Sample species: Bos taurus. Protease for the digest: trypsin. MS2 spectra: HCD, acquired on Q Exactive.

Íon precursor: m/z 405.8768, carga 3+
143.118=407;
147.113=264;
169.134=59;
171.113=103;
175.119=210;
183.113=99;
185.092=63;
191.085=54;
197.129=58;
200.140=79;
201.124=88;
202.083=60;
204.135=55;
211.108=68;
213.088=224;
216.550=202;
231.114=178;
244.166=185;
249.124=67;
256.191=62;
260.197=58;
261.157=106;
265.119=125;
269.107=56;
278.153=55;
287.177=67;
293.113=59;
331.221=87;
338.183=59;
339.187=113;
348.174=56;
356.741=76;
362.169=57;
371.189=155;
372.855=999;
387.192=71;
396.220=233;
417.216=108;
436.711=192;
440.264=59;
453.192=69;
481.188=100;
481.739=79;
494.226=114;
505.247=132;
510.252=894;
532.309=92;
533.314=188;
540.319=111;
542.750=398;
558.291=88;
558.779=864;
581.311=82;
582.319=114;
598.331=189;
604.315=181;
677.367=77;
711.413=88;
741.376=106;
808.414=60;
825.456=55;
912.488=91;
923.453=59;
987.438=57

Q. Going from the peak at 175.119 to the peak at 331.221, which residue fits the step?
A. Delta = 156.102; match: arginine (R) (residue mass 156.101).

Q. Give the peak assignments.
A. 175.119 y1+ +R | 331.221 y2+ +R | 287.177 y4++ +IE | 417.216 y6++ +ME | 481.739 y7++ +E | 510.252 y8++ +G | 558.779 y9++ +P | 372.855 y9+++ | 197.129 b2+ +VP | 169.134 a2+

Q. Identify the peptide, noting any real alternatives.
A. VPGEMEIERR - high
Likely co-fragmented peptide: AVMSNLSAHGVK (3+), giving 147.113 y1+ | 171.113 b2+ | 440.264 y4+ | 598.331 y6+ | 711.413 y7+ | 825.456 y8+ | 912.488 y9+